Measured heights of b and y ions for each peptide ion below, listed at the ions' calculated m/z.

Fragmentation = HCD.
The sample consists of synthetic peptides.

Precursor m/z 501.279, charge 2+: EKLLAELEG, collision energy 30
205.082   160 (y2)
258.145   60 (b2)
318.166   80 (y3)
342.700   50 (b6 2+)
371.229   110 (b3)
399.242   20 (b7 2+)
447.209   10 (y4)
484.313   150 (b4)
555.350   200 (b5)
684.393   999 (b6)
797.477   689 (b7)
926.519   20 (b8)

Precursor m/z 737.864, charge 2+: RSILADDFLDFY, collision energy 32
182.081   130 (y1)
329.150   220 (y2)
357.224   40 (b3)
386.203   20 (b7 2+)
459.738   20 (b8 2+)
470.309   110 (b4)
541.346   90 (b5)
656.373   150 (b6)
771.400   490 (b7)
918.468   430 (b8)
1031.552   170 (b9)
1146.579   999 (b10)
1293.647   60 (b11)

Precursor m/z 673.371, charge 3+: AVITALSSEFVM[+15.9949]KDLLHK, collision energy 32
147.113   80 (y1)
171.113   589 (b2)
284.172   250 (y2)
284.197   100 (b3)
385.245   100 (b4)
397.256   70 (y3)
450.752   10 (y7 2+)
456.282   60 (b5)
500.286   20 (y8 2+)
510.340   110 (y4)
569.366   20 (b6)
573.821   70 (y9 2+)
625.367   90 (y5)
638.342   40 (y10 2+)
681.858   140 (y11 2+)
725.374   500 (y12 2+)
753.462   50 (y6)
781.916   519 (y13 2+)
817.435   689 (y14 2+)
867.971   999 (b16 2+)
900.497   110 (y7)
924.500   559 (y16 2+)
974.035   10 (y17 2+)
999.566   80 (y8)
1146.634   100 (y9)
1275.677   50 (y10)
1362.709   60 (y11)
1449.741   70 (y12)
1562.825   20 (y13)

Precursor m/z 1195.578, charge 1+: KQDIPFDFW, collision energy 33
205.097   210 (y1)
257.161   170 (b2)
352.166   180 (y2)
372.188   440 (b3)
467.193   60 (y3)
485.272   639 (b4)
582.325   40 (b5)
614.261   40 (y4)
711.314   999 (y5)
729.393   90 (b6)
824.398   90 (y6)
844.420   190 (b7)
991.488   90 (b8)

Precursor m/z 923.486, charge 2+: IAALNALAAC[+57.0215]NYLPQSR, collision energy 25
175.119   20 (y1)
185.128   50 (b2)
256.166   150 (b3)
262.151   40 (y2)
369.250   40 (b4)
390.210   20 (y3)
483.293   70 (b5)
487.262   999 (y4)
554.330   180 (b6)
600.346   160 (y5)
667.414   80 (b7)
738.451   60 (b8)
763.410   50 (y6)
795.906   10 (y14 2+)
809.488   40 (b9)
877.453   90 (y7)
969.519   20 (b10)
1037.483   220 (y8)
1083.562   10 (b11)
1108.520   340 (y9)
1179.557   410 (y10)
1246.625   70 (b12)
1292.642   190 (y11)
1359.709   80 (b13)
1363.679   100 (y12)
1477.722   100 (y13)

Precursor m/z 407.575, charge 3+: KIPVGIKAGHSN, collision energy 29
133.061   70 (y1)
220.093   140 (y2)
242.186   80 (b2)
307.156   50 (y6 2+)
339.239   80 (b3)
357.152   30 (y3)
363.698   10 (y7 2+)
392.209   50 (y8 2+)
414.173   40 (y4)
441.743   70 (y9 2+)
485.210   150 (y5)
490.270   999 (y10 2+)
495.329   50 (b5)
501.316   30 (b10 2+)
546.812   100 (y11 2+)
608.413   20 (b6)
613.305   120 (y6)
726.389   20 (y7)
783.411   200 (y8)
882.479   50 (y9)

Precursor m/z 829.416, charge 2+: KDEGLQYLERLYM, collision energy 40
150.058   146 (y1)
244.129   950 (b2)
313.122   268 (y2)
373.172   292 (b3)
426.206   24 (y3)
430.193   122 (b4)
543.277   171 (b5)
582.307   780 (y4)
616.817   171 (b10 2+)
671.336   122 (b6)
711.349   414 (y5)
824.433   585 (y6)
834.399   98 (b7)
947.483   24 (b8)
987.497   999 (y7)
1076.526   98 (b9)
1115.555   731 (y8)
1228.639   171 (y9)
1285.661   414 (y10)
1414.703   122 (y11)
1529.730   24 (y12)

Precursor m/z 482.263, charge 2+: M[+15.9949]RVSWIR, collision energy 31
175.119   999 (y1)
288.203   80 (y2)
304.144   40 (b2)
338.665   40 (b5 2+)
403.212   20 (b3)
408.746   100 (y6 2+)
490.244   50 (b4)
561.314   360 (y4)
660.383   539 (y5)
676.324   270 (b5)
789.408   200 (b6)

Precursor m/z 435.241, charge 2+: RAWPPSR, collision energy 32
175.119   999 (y1)
228.146   91 (b2)
256.142   182 (b4 2+)
414.225   636 (b3)
456.257   636 (y4)
511.278   91 (b4)
642.336   454 (y5)
695.362   272 (b6)
713.373   636 (y6)

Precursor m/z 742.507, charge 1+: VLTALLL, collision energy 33
213.160   500 (b2)
245.186   230 (y2)
314.207   390 (b3)
385.245   999 (b4)
498.329   699 (b5)
611.413   130 (b6)

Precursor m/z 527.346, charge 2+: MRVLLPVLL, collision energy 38
132.102   230 (y1)
245.186   360 (y2)
288.149   80 (b2)
307.196   60 (b5 2+)
355.723   60 (b6 2+)
387.217   40 (b3)
500.301   190 (b4)
613.385   999 (b5)
710.438   180 (b6)
809.507   919 (b7)
922.591   100 (b8)

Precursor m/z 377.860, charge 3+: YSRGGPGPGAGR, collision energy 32
175.119   140 (y1)
229.130   370 (y5 2+)
232.140   90 (y2)
303.178   150 (y3)
360.199   999 (y4)
407.204   60 (b3)
441.239   50 (y10 2+)
457.252   410 (y5)
464.225   30 (b4)
484.755   310 (y11 2+)
514.273   320 (y6)
521.247   420 (b5)
675.321   500 (b7)
725.369   30 (y9)

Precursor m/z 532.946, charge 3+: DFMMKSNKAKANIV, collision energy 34
118.086   619 (y1)
231.170   170 (y2)
263.103   999 (b2)
345.213   10 (y3)
372.242   20 (y7 2+)
394.143   330 (b3)
416.250   10 (y4)
472.780   40 (y9 2+)
525.184   30 (b4)
536.827   230 (y10 2+)
544.345   50 (y5)
591.294   60 (b10 2+)
602.348   320 (y11 2+)
615.382   150 (y6)
626.812   90 (b11 2+)
667.868   470 (y12 2+)
683.834   250 (b12 2+)
740.376   110 (b13 2+)
743.477   30 (y7)
854.354   10 (b7)
857.520   30 (y8)
944.552   90 (y9)
1053.486   20 (b9)
1072.647   40 (y10)

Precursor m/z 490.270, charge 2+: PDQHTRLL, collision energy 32
132.102   90 (y1)
213.087   470 (b2)
245.186   70 (y2)
320.200   200 (y5 2+)
341.146   250 (b3)
368.180   509 (b6 2+)
384.230   110 (y6 2+)
401.287   210 (y3)
424.722   350 (b7 2+)
441.743   420 (y7 2+)
478.204   50 (b4)
502.335   779 (y4)
639.394   999 (y5)
767.452   719 (y6)
848.437   60 (b7)
882.479   909 (y7)